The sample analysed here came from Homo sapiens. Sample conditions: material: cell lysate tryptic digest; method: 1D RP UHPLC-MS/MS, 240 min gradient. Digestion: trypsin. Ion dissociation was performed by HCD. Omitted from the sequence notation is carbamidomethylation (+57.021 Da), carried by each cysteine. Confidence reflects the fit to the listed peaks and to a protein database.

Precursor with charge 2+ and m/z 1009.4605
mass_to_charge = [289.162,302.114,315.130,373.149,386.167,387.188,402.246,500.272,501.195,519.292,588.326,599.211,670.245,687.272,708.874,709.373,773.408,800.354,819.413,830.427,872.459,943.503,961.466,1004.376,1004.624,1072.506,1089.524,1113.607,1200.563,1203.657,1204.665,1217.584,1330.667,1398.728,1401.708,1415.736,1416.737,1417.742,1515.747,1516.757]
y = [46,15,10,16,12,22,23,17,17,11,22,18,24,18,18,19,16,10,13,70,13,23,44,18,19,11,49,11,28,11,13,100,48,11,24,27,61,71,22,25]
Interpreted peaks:
| m/z | ion |
|---|---|
| 289.162 | y(3) |
| 402.246 | y(4) |
| 588.326 | y(5) |
| 773.408 | y(7) |
| 830.427 | y(8) |
| 961.466 | y(9) |
| 1089.524 | y(10) |
| 1217.584 | y(11) |
| 1330.667 | y(12) |
| 1401.708 | y(13) |
| 1515.747 | y(14) |
| 302.114 | b(2) |
| 373.149 | b(3) |
| 687.272 | b(6) |
| 800.354 | b(7) |
| 1072.506 | y(10)-NH3 |
| 1200.563 | y(11)-NH3 |
| 599.211 | b(5)-NH3 |
| 670.245 | b(6)-NH3 |
| 315.130 | int AEN |
| 386.167 | int AENA |
| 1516.757 | y(14) iso1 |
Sequence: WDAENAIQQMGGQWLGGR with an M+1 precursor (prob. 90%)
Molecular formula: C87H129N27O27S
Protein: Cytotoxic granule associated RNA binding protein TIA1 (TIA1, P31483)
Neutral mass: 2016.906 Da (M+1 peak)
Residues the ladder does not order: W1-D2, G12-Q13, G16-R18